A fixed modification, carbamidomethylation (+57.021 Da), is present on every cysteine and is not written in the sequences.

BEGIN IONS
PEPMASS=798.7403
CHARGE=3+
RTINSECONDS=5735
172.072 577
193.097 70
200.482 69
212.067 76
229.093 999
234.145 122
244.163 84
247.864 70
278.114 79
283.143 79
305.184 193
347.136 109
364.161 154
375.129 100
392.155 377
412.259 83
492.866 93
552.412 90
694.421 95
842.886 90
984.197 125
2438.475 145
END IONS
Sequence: NGGYVPGLRPGEGTSSFLNSVASK 60%
Identified fragments: y2 at 234.145 | y3 at 305.184 | b2 at 172.072 | b3 at 229.093 | b4 at 392.155 | b3-NH3 at 212.067 | b4-NH3 at 375.129 | a4 at 364.161 | int(GGY) at 278.114

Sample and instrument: Sample conditions: organism: Helicobacter pylori. Enzymatic digestion was performed using trypsin.